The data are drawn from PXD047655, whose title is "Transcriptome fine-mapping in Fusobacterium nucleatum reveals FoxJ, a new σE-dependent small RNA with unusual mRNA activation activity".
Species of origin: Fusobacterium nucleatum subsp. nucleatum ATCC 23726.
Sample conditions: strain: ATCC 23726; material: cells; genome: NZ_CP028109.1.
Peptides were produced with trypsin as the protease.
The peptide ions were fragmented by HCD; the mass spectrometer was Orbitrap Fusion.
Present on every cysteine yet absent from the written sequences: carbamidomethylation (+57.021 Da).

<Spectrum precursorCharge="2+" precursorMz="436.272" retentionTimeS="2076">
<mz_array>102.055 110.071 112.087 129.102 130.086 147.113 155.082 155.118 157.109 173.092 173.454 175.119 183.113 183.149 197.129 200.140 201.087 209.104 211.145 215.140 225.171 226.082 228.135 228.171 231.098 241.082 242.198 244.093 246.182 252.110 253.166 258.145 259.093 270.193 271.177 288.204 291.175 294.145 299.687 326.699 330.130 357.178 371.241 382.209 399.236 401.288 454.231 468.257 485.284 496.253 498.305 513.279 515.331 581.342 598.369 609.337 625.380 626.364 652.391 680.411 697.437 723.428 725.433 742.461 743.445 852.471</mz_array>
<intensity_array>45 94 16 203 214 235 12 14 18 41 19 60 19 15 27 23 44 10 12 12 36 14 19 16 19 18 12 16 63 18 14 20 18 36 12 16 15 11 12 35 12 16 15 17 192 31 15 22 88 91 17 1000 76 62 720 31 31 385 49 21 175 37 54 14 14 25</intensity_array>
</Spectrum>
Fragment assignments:
| m/z | ion |
|---|---|
| 147.113 | y1 +K |
| 246.182 | y2 +V |
| 270.193 | b2 +RI |
| 399.236 | b3 +E |
| 513.279 | b4 +N |
| 626.364 | b5 +I |
| 725.433 | b6 +V |
| 129.102 | y1-H2O |
| 130.086 | y1-NH3 |
| 228.171 | y2-H2O |
| 253.166 | b2-NH3 |
| 382.209 | b3-NH3 |
| 496.253 | b4-NH3 |
| 609.337 | b5-NH3 |
| 242.198 | a2 |
| 371.241 | a3 |
| 485.284 | a4 |
| 598.369 | a5 |
| 697.437 | a6 |
| 226.082 | internal EN-H2O |
| 228.135 | internal NI |
| 244.093 | internal EN |
| 357.178 | internal IEN |
| 102.055 | E immonium |
| 112.087 | R-NH3 immonium |
Peptide candidates:
1. RIENIVK (99%)
PTMs: none; Molecular formula: C38H70N12O11; Calculated mass: 870.5287 Da; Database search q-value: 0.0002; From protein: Glutamate--tRNA ligase (gltX, D5RCA1)
Further peaks fit a co-eluting peptide: KAEEEAHNLIR, 3+, precursor 437.23. Ions: y1 175.119, b2 200.140, y2 288.204, y3 401.288, y4 515.331, y5 652.391, y6 723.428, y7 852.471